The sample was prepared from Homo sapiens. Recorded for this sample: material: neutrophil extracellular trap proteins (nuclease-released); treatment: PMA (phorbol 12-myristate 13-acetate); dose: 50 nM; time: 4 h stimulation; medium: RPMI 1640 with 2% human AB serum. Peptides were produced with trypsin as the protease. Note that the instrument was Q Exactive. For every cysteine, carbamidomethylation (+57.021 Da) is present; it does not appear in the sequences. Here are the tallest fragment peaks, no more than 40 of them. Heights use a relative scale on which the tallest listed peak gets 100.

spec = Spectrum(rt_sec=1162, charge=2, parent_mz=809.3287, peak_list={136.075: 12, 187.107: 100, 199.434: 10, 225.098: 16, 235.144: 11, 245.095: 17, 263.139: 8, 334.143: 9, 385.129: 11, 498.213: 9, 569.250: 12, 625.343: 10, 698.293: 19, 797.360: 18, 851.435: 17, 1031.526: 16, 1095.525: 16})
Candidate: SHCIAEVENDEM[Oxidation]PA
Probability correct: 99%
Modifications: oxidation on M12 | Chemical formula: C64H100N18O27S2 | Monoisotopic mass: 1616.6447 Da | Precursor mass error: -1.1 ppm | Share of listed intensity explained: 68% | Backbone bonds with an ion: 8 of 13 | Protein's organism: Homo sapiens | Observed mass: 1616.643 Da | Residues the ladder does not order: S1-H2, E8-E11, P13-A14
Interpreted peaks: 187.11 y2; 698.29 b6; 797.36 b7; 245.10 internal-M[Oxidation]P; 225.10 b2; 569.25 b5; 385.13 b3; 498.21 b4; 334.14 y3